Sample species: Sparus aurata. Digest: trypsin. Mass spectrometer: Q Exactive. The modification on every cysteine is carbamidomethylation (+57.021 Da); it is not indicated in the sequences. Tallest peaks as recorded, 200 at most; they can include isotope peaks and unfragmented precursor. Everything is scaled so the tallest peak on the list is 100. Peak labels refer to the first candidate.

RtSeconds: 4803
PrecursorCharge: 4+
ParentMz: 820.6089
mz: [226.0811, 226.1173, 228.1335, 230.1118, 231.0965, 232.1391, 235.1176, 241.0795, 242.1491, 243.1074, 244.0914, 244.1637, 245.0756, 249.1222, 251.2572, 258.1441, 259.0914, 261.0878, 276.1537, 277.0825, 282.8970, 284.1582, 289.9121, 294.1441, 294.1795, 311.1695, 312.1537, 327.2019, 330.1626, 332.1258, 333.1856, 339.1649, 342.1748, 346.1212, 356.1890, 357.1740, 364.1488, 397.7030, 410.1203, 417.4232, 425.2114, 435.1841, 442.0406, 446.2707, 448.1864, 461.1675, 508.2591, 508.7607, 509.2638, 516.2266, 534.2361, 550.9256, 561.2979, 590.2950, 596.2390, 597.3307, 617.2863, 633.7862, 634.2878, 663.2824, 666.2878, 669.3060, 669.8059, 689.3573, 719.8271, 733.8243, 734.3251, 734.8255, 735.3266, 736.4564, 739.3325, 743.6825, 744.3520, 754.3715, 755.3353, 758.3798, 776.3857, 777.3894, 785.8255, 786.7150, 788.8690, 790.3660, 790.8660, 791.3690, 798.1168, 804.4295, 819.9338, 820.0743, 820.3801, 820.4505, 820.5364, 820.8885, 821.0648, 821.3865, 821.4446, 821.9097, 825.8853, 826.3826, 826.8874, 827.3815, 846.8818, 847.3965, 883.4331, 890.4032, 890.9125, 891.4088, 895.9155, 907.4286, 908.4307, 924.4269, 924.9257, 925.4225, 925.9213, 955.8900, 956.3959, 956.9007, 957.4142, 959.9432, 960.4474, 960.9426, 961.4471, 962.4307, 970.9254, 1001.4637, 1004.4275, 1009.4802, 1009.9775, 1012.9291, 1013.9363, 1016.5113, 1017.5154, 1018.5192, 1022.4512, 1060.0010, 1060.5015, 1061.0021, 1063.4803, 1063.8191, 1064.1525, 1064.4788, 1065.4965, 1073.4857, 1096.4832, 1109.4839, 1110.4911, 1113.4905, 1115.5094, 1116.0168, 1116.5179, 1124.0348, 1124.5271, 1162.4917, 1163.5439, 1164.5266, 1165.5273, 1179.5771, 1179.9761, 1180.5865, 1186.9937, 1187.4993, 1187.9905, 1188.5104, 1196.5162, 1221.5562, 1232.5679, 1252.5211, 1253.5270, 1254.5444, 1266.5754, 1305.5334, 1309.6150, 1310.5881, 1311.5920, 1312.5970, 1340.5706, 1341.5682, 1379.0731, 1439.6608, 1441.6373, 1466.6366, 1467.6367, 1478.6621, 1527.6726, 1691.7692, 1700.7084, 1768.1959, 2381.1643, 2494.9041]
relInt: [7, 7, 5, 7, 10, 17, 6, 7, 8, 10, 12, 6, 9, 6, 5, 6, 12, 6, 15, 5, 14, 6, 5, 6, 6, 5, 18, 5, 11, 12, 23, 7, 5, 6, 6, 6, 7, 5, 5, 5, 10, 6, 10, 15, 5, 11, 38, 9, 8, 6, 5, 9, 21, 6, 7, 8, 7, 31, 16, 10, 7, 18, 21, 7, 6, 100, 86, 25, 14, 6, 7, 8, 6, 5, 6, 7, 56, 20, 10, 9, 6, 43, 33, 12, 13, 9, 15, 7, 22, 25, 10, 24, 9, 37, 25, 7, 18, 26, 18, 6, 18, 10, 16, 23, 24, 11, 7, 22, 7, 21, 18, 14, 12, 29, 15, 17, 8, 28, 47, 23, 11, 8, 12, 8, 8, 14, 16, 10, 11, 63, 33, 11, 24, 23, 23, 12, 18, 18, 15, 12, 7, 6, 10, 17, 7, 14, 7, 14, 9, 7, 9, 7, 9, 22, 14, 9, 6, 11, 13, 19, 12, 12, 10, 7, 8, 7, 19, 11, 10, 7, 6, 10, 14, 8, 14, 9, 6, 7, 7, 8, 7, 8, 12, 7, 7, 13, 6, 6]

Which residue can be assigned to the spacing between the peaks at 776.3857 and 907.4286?
Between the peaks lies a gap of 131.0429, matching methionine (M), for which the residue mass is 131.0405.

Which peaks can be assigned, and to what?
y2 = 232.1391, y3 = 333.1856, y4 = 446.2707, y5 = 561.2979, y6 = 689.3573, y7 = 776.3857, y8 = 907.4286, y9 = 1022.4512, y10 = 1109.4839, y11 = 1196.5162, y12 = 1253.5270, y13 = 1340.5706, y22^2 = 1179.9761, b4 = 508.2591, b12 = 1266.5754, b12^2 = 633.7862, b13^2 = 669.3060, b14 = 1466.6366, b14^2 = 733.8243, b15^2 = 790.3660, b16^2 = 825.8853, b16^3 = 550.9256, b17^2 = 890.4032, b19^2 = 1013.9363, b23^2 = 1186.9937, b24^2 = 1252.5211, y7-18 = 758.3798, b8-17 = 847.3965, internal TE = 231.0965, internal HP = 235.1176, internal QD = 244.0914, internal ED = 245.0756, internal DLT-18 = 312.1537, internal DLT = 330.1626, internal TED = 346.1212, internal QDL = 357.1740, b4 iso1 = 509.2638, b12^2 iso1 = 634.2878, b13^2 iso1 = 669.8059, b14^2 iso1 = 734.3251, b14^2 iso2 = 734.8255, b14^2 iso3 = 735.3266, y7 iso1 = 777.3894, b15^2 iso1 = 790.8660, b15^2 iso2 = 791.3690, b16^2 iso1 = 826.3826, b16^2 iso2 = 826.8874, b16^2 iso3 = 827.3815, b17^2 iso1 = 890.9125, b17^2 iso2 = 891.4088, y8 iso1 = 908.4307, y10 iso1 = 1110.4911, b23^2 iso1 = 1187.4993, b23^2 iso2 = 1187.9905, y13 iso1 = 1341.5682, b14 iso1 = 1467.6367

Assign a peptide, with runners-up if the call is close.
DRVHPGTTGTEDAEIAECSGSSDMSQDLTGR
Confidence in the match: 99%
Likely interfering peptide: AMEEYPDSCAVLVR [z=2] - b3 = 332.1258, b4 = 461.1675, y9 = 1016.5113, y10 = 1179.5771